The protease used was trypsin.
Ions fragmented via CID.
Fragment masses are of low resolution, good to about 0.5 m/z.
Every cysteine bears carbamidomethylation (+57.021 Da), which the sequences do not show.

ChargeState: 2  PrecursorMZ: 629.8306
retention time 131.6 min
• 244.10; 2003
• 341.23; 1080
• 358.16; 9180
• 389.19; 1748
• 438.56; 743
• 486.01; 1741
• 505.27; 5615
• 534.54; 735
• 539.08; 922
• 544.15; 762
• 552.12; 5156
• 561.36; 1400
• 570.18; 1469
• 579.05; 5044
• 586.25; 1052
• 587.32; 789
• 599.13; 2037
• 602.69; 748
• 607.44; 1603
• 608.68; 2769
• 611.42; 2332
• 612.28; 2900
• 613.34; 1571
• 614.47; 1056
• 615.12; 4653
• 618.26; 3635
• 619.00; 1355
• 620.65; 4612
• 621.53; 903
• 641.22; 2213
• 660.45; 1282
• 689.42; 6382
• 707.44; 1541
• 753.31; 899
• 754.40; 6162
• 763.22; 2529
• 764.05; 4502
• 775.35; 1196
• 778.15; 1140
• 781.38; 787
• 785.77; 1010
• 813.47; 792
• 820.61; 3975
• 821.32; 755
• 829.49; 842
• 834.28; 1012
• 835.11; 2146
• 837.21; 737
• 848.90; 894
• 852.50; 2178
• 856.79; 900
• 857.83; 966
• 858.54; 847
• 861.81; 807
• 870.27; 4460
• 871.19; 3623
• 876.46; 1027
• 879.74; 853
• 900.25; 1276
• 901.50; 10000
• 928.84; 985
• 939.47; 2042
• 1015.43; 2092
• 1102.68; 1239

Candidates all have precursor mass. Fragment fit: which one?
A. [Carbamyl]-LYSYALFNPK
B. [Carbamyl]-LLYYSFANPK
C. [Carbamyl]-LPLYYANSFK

Selected: A, [Carbamyl]-LYSYALFNPK.

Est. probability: 0.90
Marked peaks: {"244.10": "y2", "358.16": "y3", "389.19": "b3-18", "505.27": "y4", "552.12": "b4-18 or y9^2", "570.18": "b4", "618.26": "y5", "620.65": "parent-18^2", "641.22": "b5", "689.42": "y6", "754.40": "b6", "852.50": "y7", "901.50": "b7", "939.47": "y8", "1015.43": "b8", "1102.68": "y9"}